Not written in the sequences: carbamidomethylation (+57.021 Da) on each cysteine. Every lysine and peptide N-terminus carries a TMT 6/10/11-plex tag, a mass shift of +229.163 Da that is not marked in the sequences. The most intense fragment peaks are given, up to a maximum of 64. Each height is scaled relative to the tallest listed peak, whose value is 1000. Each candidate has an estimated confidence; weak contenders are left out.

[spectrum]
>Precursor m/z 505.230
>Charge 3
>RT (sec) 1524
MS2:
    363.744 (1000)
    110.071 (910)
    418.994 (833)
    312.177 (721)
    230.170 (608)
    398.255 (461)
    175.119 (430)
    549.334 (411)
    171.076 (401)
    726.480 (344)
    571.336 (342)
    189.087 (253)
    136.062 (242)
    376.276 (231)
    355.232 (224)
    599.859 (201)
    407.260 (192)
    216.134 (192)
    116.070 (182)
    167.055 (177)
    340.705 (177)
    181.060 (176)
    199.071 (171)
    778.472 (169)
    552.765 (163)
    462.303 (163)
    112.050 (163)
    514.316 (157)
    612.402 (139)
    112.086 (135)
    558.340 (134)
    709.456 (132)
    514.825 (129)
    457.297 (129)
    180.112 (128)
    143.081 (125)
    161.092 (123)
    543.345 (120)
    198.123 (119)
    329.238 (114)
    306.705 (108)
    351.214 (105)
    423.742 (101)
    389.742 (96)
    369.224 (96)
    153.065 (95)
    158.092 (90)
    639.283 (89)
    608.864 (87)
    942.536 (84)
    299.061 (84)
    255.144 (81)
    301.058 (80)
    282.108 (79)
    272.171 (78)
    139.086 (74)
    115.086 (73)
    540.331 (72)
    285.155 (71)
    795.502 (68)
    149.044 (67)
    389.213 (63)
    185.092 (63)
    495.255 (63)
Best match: VQGGHS(ph)PDDHR
How sure: almost certain
PTMs: phosphorylation on S6
Theoretical neutral mass: 1512.6674 Da
Share of listed intensity explained: 31%
Bonds covered: 7 of 10
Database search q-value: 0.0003
Protein: BCLAF1 and THRAP3 family member 3 (BCLAF3, A2AJT9)
Position in protein: 134-144
Order not fixed by the main ion series: H5-S6, P7-D9
Identified fragments:
mz,ion
110.071,immonium H
112.086,immonium R-NH3
158.092,y1-NH3+
175.119,y1+
230.170,cleaved tag
312.177,y2+
329.238,b1+
389.213,b6-H3PO4++
457.297,b2+
495.255,b8-H3PO4++
514.316,b3+
543.345,a4+
552.765,b9-H3PO4++
571.336,b4+
639.283,y5+

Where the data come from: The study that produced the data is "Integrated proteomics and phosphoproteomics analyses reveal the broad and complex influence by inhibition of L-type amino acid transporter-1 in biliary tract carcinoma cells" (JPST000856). The sample was taken from Homo sapiens. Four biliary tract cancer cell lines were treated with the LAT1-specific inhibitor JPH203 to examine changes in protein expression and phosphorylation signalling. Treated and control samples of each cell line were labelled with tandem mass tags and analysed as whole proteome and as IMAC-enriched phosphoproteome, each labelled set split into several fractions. For digestion, trypsin was used. These spectra were measured on Q Exactive.